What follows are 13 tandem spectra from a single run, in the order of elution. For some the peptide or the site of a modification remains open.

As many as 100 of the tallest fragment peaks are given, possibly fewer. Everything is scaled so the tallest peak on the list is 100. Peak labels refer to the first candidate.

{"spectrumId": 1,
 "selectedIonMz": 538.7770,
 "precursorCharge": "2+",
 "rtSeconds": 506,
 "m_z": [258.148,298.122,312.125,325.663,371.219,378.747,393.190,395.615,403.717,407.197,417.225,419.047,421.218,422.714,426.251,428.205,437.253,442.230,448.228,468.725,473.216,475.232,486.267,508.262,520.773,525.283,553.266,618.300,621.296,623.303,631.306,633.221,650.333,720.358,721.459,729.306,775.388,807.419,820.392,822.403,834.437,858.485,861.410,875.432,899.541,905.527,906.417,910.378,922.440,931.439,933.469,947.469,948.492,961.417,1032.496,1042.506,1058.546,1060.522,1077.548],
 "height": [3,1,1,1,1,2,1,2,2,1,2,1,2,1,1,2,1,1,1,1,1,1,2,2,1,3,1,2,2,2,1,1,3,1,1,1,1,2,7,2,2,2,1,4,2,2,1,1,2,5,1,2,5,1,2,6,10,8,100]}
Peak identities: -
Candidate: no peptide assigned

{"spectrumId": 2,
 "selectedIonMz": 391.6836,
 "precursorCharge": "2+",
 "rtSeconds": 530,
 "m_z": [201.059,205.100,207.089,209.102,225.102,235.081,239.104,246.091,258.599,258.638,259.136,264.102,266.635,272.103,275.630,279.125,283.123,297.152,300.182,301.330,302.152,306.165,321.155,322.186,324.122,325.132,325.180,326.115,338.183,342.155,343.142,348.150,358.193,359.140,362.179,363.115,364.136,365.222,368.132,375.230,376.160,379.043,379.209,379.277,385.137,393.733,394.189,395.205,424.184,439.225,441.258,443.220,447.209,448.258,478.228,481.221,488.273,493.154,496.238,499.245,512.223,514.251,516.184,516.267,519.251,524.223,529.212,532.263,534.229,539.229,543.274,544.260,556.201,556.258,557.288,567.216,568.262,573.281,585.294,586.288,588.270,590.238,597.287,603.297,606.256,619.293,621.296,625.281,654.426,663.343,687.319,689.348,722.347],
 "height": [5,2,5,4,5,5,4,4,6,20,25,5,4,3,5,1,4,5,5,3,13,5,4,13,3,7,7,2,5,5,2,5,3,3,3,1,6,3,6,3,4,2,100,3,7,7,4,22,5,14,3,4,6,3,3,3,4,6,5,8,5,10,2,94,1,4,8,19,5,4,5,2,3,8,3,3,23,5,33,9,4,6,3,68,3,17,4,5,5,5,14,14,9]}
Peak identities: -
Candidate: unidentified

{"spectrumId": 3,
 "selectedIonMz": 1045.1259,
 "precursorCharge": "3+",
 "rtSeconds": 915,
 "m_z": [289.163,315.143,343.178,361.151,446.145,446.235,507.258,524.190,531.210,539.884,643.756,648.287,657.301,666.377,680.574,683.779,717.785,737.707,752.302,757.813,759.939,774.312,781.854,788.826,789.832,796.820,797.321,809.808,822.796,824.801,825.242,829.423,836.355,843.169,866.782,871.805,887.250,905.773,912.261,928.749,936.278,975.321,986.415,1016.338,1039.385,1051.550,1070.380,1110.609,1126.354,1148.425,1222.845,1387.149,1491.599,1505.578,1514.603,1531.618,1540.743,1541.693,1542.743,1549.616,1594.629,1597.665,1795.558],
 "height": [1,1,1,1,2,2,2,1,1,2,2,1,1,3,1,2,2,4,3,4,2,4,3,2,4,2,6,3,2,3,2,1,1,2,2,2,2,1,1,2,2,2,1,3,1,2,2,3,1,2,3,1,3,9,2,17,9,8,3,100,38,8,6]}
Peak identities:
- 289.16: y2 +NR
- 507.26: y4 +FA
- 1514.60: b13
- 757.81: b13 2+
- 343.18: y3-NH3
- 315.14: a3
Candidate: NNNKGYIDSYDDDDNENTPETIVFANR
ID confidence: 45%
Alternative assignments: none

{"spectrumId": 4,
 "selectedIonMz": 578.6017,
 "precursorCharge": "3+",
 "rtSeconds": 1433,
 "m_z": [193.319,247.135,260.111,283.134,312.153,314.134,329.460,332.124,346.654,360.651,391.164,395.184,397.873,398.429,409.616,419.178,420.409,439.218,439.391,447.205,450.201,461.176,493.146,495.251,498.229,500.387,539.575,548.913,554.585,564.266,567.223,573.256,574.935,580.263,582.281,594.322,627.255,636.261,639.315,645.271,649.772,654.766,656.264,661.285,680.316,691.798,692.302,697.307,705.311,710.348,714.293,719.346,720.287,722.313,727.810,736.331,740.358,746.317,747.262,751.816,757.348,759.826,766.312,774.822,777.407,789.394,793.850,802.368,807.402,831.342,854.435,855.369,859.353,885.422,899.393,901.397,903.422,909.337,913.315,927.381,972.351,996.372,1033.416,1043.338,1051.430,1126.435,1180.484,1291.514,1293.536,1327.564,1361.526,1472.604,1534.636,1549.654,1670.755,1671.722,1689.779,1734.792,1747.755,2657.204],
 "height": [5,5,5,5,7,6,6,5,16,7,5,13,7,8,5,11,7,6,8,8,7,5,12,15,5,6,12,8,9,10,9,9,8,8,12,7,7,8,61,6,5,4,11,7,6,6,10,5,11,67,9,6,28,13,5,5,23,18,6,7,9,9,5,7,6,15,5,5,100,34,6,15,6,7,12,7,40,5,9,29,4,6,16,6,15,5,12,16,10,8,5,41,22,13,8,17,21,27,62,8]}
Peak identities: -
Candidate: no peptide assigned

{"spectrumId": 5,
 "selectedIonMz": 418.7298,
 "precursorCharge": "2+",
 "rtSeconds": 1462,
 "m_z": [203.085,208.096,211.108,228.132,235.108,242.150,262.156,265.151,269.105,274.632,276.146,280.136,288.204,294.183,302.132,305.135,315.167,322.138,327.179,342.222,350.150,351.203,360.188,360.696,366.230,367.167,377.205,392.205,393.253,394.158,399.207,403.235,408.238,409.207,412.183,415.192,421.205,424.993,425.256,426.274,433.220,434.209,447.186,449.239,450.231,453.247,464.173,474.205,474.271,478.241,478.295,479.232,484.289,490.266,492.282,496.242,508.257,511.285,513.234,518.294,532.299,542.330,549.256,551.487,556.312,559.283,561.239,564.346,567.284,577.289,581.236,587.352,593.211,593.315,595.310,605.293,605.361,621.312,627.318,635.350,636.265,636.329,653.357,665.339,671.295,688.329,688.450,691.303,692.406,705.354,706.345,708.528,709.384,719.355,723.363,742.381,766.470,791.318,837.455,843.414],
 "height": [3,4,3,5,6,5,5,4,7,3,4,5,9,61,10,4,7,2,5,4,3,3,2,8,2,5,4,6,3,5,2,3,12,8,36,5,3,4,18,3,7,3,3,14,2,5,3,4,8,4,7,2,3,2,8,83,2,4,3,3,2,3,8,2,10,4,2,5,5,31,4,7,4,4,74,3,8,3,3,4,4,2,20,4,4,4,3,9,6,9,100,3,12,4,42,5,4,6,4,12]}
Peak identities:
- 294.18: y2 +FK
- 409.21: y3 +D
- 496.24: y4 +S
- 595.31: y5 +V
- 723.36: y6 +Q
- 242.15: b2 +IQ
- 577.29: y5-H2O
- 705.35: y6-H2O
- 706.35: y6-NH3
- 315.17: internal QVS
Candidate: IQVSDFK
ID confidence: 80%
Alternative assignments: none

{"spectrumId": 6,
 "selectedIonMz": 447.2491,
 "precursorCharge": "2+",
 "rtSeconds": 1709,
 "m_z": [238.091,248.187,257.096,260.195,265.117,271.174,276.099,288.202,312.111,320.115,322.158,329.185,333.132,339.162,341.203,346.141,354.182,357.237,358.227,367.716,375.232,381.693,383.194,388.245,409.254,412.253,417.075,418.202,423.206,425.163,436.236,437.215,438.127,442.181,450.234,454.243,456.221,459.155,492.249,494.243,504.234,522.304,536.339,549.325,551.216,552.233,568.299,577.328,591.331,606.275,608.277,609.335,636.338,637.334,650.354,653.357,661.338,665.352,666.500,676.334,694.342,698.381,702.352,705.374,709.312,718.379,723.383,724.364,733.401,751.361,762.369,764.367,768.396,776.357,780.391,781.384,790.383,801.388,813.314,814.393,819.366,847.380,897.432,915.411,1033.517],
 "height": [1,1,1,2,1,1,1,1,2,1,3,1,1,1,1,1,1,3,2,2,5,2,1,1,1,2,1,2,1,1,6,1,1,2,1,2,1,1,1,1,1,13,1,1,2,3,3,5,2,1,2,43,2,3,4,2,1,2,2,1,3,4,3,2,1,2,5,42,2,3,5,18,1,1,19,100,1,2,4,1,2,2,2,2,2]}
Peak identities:
- 436.24: y4
- 549.33: y5 +I
- 636.34: y6 +S
- 723.38: y7 +S
- 780.39: y8 +G
- 705.37: y7-H2O
- 381.69: y8-H2O 2+
Candidate: IGSSIFGGR
ID confidence: 65%
Alternative assignments: none
Probable second peptide in the scan: LGDSFSIR (2+, m/z 447.74): y4 522.30, y5 609.34, y6 724.36, y7 781.38

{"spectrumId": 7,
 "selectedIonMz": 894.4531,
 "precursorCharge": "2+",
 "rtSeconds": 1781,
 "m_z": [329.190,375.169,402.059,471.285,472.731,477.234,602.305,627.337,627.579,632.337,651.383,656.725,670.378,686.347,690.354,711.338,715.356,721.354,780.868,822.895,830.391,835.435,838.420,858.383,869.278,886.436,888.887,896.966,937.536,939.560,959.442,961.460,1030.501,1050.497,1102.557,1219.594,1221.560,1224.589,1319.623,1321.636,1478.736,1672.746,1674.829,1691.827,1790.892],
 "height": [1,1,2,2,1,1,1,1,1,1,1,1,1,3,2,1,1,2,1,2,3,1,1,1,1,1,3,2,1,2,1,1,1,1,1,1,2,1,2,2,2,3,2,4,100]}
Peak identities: -
Candidate: not identified

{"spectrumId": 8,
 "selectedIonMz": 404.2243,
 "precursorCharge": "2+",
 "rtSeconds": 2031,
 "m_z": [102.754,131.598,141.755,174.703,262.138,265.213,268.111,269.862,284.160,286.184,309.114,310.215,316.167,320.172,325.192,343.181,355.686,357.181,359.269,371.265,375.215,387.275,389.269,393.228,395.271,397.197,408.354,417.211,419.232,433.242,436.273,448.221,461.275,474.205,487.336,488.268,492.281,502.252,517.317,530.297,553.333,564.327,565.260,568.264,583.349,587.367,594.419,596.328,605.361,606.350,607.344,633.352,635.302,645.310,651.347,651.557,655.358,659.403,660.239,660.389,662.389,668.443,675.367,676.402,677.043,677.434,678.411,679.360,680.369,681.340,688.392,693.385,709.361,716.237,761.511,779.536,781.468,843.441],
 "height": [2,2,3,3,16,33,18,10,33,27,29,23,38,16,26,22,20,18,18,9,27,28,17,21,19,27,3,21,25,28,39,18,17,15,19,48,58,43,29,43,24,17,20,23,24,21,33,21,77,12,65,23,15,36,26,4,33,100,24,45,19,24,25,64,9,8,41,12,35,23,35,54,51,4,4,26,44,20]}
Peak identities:
- 492.28: y4
- 605.36: y5 +L
- 676.40: y6 +A
- 316.17: b3 +MAL
- 417.21: b4 +T
- 530.30: b5 +L
Candidate: MALTLMK
ID confidence: 50%
Alternative assignments: none

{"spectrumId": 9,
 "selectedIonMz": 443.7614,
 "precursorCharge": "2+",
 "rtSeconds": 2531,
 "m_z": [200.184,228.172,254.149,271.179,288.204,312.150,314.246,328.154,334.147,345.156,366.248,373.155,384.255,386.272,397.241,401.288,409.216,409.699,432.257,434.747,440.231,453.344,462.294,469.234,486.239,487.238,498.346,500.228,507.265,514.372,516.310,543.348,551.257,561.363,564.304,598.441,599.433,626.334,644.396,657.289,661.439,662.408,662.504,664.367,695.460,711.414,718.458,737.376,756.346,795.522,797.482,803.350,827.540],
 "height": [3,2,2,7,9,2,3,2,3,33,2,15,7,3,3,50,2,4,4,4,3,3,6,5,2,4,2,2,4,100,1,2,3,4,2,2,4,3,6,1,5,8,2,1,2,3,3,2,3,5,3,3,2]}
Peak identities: -
Candidate: none found

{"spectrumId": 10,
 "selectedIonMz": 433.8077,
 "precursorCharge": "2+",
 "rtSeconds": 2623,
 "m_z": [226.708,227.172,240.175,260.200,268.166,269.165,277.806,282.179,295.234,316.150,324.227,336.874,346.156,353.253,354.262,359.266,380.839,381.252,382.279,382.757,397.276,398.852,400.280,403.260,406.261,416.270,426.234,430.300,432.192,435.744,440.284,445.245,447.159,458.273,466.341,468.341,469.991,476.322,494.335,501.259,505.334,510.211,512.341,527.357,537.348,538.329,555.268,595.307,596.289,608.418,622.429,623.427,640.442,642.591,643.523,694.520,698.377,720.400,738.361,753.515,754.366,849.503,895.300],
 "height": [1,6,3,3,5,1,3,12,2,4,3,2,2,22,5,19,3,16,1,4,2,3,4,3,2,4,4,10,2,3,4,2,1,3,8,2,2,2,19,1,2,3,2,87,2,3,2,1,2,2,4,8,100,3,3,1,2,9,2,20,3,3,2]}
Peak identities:
- 260.20: y2 +LK
- 359.27: y3 +V
- 430.30: y4 +A
- 527.36: y5 +P
- 640.44: y6 +L
- 753.52: y7 +I
- 227.17: b2 +LI
- 268.17: internal PAV
- 324.23: internal ILP
- 381.25: internal LPAV
Candidate: LILPAVLK
ID confidence: 95%
Alternative assignments: none
Calculated monoisotopic mass: 865.6001 Da; Error: +0.9 ppm; Order not shown by the fragments: L7-K8

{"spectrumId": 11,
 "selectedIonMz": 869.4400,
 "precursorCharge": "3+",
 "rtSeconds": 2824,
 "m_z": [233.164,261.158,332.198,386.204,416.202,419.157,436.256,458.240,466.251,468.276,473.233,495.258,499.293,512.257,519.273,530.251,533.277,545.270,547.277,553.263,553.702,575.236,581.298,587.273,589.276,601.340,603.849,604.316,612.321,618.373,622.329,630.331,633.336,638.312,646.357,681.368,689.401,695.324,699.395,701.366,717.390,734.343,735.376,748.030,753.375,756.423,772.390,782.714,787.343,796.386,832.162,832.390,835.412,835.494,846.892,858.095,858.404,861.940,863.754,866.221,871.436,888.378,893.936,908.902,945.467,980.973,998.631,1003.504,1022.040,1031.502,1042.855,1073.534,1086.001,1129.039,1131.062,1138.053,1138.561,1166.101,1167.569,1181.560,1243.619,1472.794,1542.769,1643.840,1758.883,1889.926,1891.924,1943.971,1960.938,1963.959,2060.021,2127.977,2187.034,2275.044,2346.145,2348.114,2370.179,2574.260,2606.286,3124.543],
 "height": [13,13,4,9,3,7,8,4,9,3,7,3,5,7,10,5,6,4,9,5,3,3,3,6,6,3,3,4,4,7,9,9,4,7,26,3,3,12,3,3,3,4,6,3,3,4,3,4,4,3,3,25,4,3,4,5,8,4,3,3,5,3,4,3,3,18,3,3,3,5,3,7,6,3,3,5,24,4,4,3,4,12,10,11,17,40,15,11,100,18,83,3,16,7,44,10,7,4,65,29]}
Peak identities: -
Candidate: unassigned

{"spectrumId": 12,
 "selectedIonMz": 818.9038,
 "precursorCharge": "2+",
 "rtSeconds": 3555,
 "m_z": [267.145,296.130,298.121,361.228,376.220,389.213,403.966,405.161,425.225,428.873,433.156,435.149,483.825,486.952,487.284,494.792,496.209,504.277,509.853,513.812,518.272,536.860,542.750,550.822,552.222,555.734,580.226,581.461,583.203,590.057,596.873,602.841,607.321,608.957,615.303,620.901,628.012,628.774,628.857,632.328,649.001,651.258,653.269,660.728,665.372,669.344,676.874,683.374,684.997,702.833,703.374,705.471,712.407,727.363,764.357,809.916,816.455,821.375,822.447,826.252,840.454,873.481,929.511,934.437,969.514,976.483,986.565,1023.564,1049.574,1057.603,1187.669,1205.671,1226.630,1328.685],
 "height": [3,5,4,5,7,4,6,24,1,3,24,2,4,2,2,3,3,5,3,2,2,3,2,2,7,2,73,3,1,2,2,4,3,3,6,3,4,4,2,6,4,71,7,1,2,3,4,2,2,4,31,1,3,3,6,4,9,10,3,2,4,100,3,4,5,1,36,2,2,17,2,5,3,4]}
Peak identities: -
Candidate: unassigned

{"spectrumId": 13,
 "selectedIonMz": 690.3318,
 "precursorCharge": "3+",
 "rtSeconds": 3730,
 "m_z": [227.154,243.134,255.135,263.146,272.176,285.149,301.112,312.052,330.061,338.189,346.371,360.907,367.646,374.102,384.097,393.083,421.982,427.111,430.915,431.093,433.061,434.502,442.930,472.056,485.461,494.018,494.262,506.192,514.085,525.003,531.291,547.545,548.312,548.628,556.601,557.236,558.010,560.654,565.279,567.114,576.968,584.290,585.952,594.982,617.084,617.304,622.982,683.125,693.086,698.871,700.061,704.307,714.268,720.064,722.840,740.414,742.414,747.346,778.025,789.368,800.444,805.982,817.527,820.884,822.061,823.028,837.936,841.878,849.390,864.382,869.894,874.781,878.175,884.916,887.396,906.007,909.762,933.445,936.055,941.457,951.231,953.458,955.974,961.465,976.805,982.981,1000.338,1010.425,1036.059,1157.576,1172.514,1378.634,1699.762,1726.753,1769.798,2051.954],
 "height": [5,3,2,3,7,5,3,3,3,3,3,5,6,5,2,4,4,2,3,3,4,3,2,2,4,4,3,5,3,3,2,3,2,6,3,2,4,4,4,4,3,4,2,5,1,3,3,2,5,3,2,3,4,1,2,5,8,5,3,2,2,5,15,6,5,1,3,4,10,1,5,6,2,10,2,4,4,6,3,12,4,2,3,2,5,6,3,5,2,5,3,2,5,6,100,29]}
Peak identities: -
Candidate: none found

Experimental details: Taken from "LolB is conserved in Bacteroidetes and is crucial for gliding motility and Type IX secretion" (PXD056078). In terms of species, the sample is from Flavobacterium johnsoniae. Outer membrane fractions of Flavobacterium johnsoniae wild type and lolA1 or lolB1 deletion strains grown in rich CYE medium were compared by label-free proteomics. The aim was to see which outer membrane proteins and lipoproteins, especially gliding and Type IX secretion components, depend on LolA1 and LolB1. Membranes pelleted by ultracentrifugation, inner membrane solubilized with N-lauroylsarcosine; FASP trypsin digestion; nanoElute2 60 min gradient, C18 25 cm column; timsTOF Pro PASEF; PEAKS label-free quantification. Protein digestion was performed with trypsin. Which instrument? timsTOF Pro.